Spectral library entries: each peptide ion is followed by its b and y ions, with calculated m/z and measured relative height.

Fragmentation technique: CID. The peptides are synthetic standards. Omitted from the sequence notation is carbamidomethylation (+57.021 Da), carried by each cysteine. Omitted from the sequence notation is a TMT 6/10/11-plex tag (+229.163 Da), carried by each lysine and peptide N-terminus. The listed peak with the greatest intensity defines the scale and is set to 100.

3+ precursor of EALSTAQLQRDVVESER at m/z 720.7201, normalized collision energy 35
- Peak: 304.162, Intensity: 3 "y2"
- Peak: 359.213, Intensity: 18 "b1"
- Peak: 391.194, Intensity: 51 "y3"
- Peak: 430.250, Intensity: 18 "b2"
- Peak: 495.254, Intensity: 3 "y8^2+"
- Peak: 520.236, Intensity: 12 "y4"
- Peak: 543.334, Intensity: 23 "b3"
- Peak: 559.283, Intensity: 4 "y9^2+"
- Peak: 615.826, Intensity: 5 "y10^2+"
- Peak: 619.305, Intensity: 16 "y5"
- Peak: 630.366, Intensity: 14 "b4"
- Peak: 664.380, Intensity: 29 "b10^2+"
- Peak: 679.855, Intensity: 3 "y11^2+"
- Peak: 721.894, Intensity: 6 "b11^2+"
- Peak: 731.414, Intensity: 13 "b5"
- Peak: 765.897, Intensity: 6 "y13^2+"
- Peak: 771.428, Intensity: 35 "b12^2+"
- Peak: 802.451, Intensity: 17 "b6"
- Peak: 809.413, Intensity: 19 "y14^2+"
- Peak: 820.962, Intensity: 40 "b13^2+"
- Peak: 833.400, Intensity: 23 "y7"
- Peak: 865.955, Intensity: 10 "y15^2+"
- Peak: 885.483, Intensity: 86 "b14^2+"
- Peak: 901.474, Intensity: 31 "y16^2+"
- Peak: 928.999, Intensity: 35 "b15^2+"
- Peak: 930.509, Intensity: 30 "b7"
- Peak: 993.521, Intensity: 100 "b16^2+"
- Peak: 1043.593, Intensity: 10 "b8"
- Peak: 1171.652, Intensity: 5 "b9"

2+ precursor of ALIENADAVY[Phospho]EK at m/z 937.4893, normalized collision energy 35
- Peak: 301.207, Intensity: 13 "b1"
- Peak: 376.276, Intensity: 21 "y1"
- Peak: 414.291, Intensity: 31 "b2"
- Peak: 505.318, Intensity: 9 "y2"
- Peak: 527.375, Intensity: 29 "b3"
- Peak: 656.418, Intensity: 37 "b4"
- Peak: 748.348, Intensity: 31 "y3"
- Peak: 770.461, Intensity: 23 "b5"
- Peak: 841.498, Intensity: 24 "b6"
- Peak: 847.416, Intensity: 16 "y4"
- Peak: 918.453, Intensity: 98 "y5"
- Peak: 956.525, Intensity: 100 "b7"
- Peak: 1027.562, Intensity: 20 "b8"
- Peak: 1033.480, Intensity: 26 "y6"
- Peak: 1104.518, Intensity: 18 "y7"
- Peak: 1126.631, Intensity: 28 "b9"
- Peak: 1218.561, Intensity: 29 "y8"
- Peak: 1347.603, Intensity: 7 "y9"
- Peak: 1369.660, Intensity: 6 "b10"
- Peak: 1460.687, Intensity: 18 "y10"
- Peak: 1498.703, Intensity: 12 "b11"
- Peak: 1573.771, Intensity: 10 "y11"

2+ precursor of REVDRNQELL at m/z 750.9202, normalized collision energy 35
- Peak: 386.271, Intensity: 9 "b1"
- Peak: 443.259, Intensity: 4 "b5^2+"
- Peak: 500.280, Intensity: 9 "b6^2+"
- Peak: 515.314, Intensity: 5 "b2"
- Peak: 564.310, Intensity: 14 "b7^2+"
- Peak: 614.382, Intensity: 13 "b3"
- Peak: 616.330, Intensity: 2 "y5"
- Peak: 628.831, Intensity: 40 "b8^2+"
- Peak: 685.373, Intensity: 50 "b9^2+"
- Peak: 729.409, Intensity: 100 "b4"
- Peak: 772.431, Intensity: 93 "y6"
- Peak: 885.510, Intensity: 3 "b5"
- Peak: 887.458, Intensity: 4 "y7"
- Peak: 986.527, Intensity: 9 "y8"
- Peak: 1115.569, Intensity: 12 "y9"

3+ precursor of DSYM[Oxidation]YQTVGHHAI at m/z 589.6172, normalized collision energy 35
- Peak: 203.139, Intensity: 3 "y2"
- Peak: 317.177, Intensity: 4 "y6^2+"
- Peak: 340.198, Intensity: 11 "y3"
- Peak: 345.197, Intensity: 22 "b1"
- Peak: 367.701, Intensity: 4 "y7^2+"
- Peak: 431.730, Intensity: 7 "y8^2+"
- Peak: 432.229, Intensity: 8 "b2"
- Peak: 477.257, Intensity: 9 "y4"
- Peak: 513.262, Intensity: 36 "y9^2+"
- Peak: 534.278, Intensity: 47 "y5"
- Peak: 595.292, Intensity: 33 "b3"
- Peak: 633.347, Intensity: 45 "y6"
- Peak: 668.311, Intensity: 4 "y11^2+"
- Peak: 711.827, Intensity: 8 "y12^2+"
- Peak: 714.327, Intensity: 12 "b10^2+"
- Peak: 734.394, Intensity: 75 "y7"
- Peak: 742.328, Intensity: 100 "b4"
- Peak: 782.856, Intensity: 47 "b11^2+"
- Peak: 818.375, Intensity: 7 "b12^2+"
- Peak: 862.453, Intensity: 6 "y8"
- Peak: 905.391, Intensity: 19 "b5"
- Peak: 1025.516, Intensity: 8 "y9"
- Peak: 1033.450, Intensity: 7 "b6"
- Peak: 1134.497, Intensity: 2 "b7"

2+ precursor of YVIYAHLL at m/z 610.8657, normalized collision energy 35
- Peak: 245.186, Intensity: 2 "y2"
- Peak: 382.245, Intensity: 5 "y3"
- Peak: 453.282, Intensity: 2 "y4"
- Peak: 488.776, Intensity: 100 "b6^2+"
- Peak: 492.302, Intensity: 5 "b2"
- Peak: 545.318, Intensity: 55 "b7^2+"
- Peak: 605.386, Intensity: 1 "b3"
- Peak: 768.449, Intensity: 10 "b4"
- Peak: 839.486, Intensity: 56 "b5"
- Peak: 976.545, Intensity: 5 "b6"

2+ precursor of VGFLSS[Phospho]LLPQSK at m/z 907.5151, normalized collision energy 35
- Peak: 329.239, Intensity: 7 "b1"
- Peak: 376.276, Intensity: 15 "y1"
- Peak: 386.260, Intensity: 4 "b2"
- Peak: 463.308, Intensity: 8 "y2"
- Peak: 533.328, Intensity: 7 "b3"
- Peak: 584.812, Intensity: 3 "y8^2+"
- Peak: 591.366, Intensity: 4 "y3"
- Peak: 646.413, Intensity: 22 "b4"
- Peak: 688.419, Intensity: 100 "y4"
- Peak: 714.889, Intensity: 6 "y10^2+"
- Peak: 733.445, Intensity: 17 "b5"
- Peak: 743.399, Intensity: 4 "y11^2+"
- Peak: 801.503, Intensity: 18 "y5"
- Peak: 914.587, Intensity: 10 "y6"
- Peak: 1013.527, Intensity: 1 "b7"
- Peak: 1081.586, Intensity: 4 "y7"
- Peak: 1126.611, Intensity: 49 "b8"
- Peak: 1168.618, Intensity: 5 "y8"
- Peak: 1281.702, Intensity: 5 "y9"
- Peak: 1351.722, Intensity: 6 "b10"
- Peak: 1428.770, Intensity: 1 "y10"
- Peak: 1438.754, Intensity: 4 "b11"
- Peak: 1485.792, Intensity: 4 "y11"

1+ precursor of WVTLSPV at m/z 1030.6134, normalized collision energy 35
- Peak: 416.250, Intensity: 5 "b1"
- Peak: 515.318, Intensity: 11 "b2"
- Peak: 616.366, Intensity: 14 "b3"
- Peak: 729.450, Intensity: 30 "b4"
- Peak: 816.482, Intensity: 100 "b5"
- Peak: 913.534, Intensity: 3 "b6"

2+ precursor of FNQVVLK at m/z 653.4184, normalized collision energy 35
- Peak: 344.252, Intensity: 1 "y4^2+"
- Peak: 376.276, Intensity: 100 "y1"
- Peak: 377.239, Intensity: 58 "b1"
- Peak: 408.281, Intensity: 1 "y5^2+"
- Peak: 489.360, Intensity: 78 "y2"
- Peak: 491.282, Intensity: 30 "b2"
- Peak: 588.428, Intensity: 91 "y3"
- Peak: 619.340, Intensity: 62 "b3"
- Peak: 687.497, Intensity: 44 "y4"
- Peak: 718.409, Intensity: 71 "b4"
- Peak: 815.555, Intensity: 22 "y5"
- Peak: 817.477, Intensity: 71 "b5"
- Peak: 929.598, Intensity: 87 "y6"
- Peak: 930.561, Intensity: 82 "b6"

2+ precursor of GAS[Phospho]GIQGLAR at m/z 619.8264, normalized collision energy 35
- Peak: 175.119, Intensity: 2 "y1"
- Peak: 246.156, Intensity: 4 "y2"
- Peak: 287.192, Intensity: 4 "b1"
- Peak: 358.229, Intensity: 6 "b2"
- Peak: 359.240, Intensity: 6 "y3"
- Peak: 416.262, Intensity: 21 "y4"
- Peak: 525.227, Intensity: 10 "b3"
- Peak: 544.320, Intensity: 25 "y5"
- Peak: 582.249, Intensity: 2 "b4"
- Peak: 657.404, Intensity: 3 "y6"
- Peak: 695.333, Intensity: 19 "b5"
- Peak: 714.426, Intensity: 100 "y7"
- Peak: 823.391, Intensity: 15 "b6"
- Peak: 880.413, Intensity: 5 "b7"
- Peak: 881.424, Intensity: 7 "y8"
- Peak: 952.461, Intensity: 2 "y9"
- Peak: 993.497, Intensity: 7 "b8"
- Peak: 1064.534, Intensity: 10 "b9"

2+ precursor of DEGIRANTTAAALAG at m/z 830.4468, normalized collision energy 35
- Peak: 345.197, Intensity: 4 "b1"
- Peak: 474.240, Intensity: 2 "b2"
- Peak: 543.791, Intensity: 4 "b8^2+"
- Peak: 593.831, Intensity: 2 "y13^2+"
- Peak: 629.833, Intensity: 12 "b10^2+"
- Peak: 644.345, Intensity: 2 "b4"
- Peak: 665.352, Intensity: 39 "b11^2+"
- Peak: 700.870, Intensity: 100 "b12^2+"
- Peak: 757.412, Intensity: 87 "b13^2+"
- Peak: 792.931, Intensity: 53 "b14^2+"
- Peak: 800.446, Intensity: 2 "b5"
- Peak: 985.526, Intensity: 1 "b7"
- Peak: 1016.548, Intensity: 1 "y11"
- Peak: 1186.654, Intensity: 3 "y13"
- Peak: 1187.622, Intensity: 2 "b9"
- Peak: 1258.659, Intensity: 2 "b10"
- Peak: 1315.696, Intensity: 4 "y14"
- Peak: 1329.696, Intensity: 2 "b11"
- Peak: 1400.733, Intensity: 4 "b12"

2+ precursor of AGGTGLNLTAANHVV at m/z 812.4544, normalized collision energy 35
- Peak: 354.214, Intensity: 2 "y3"
- Peak: 468.257, Intensity: 1 "y4"
- Peak: 539.294, Intensity: 1 "y5"
- Peak: 573.319, Intensity: 1 "b5"
- Peak: 610.331, Intensity: 2 "y6"
- Peak: 686.403, Intensity: 4 "b6"
- Peak: 704.381, Intensity: 100 "b13^2+"
- Peak: 711.378, Intensity: 2 "y7"
- Peak: 753.915, Intensity: 81 "b14^2+"
- Peak: 800.446, Intensity: 3 "b7"
- Peak: 913.530, Intensity: 6 "b8"
- Peak: 1014.578, Intensity: 7 "b9"
- Peak: 1085.615, Intensity: 7 "b10"
- Peak: 1156.652, Intensity: 11 "b11"
- Peak: 1270.695, Intensity: 19 "b12"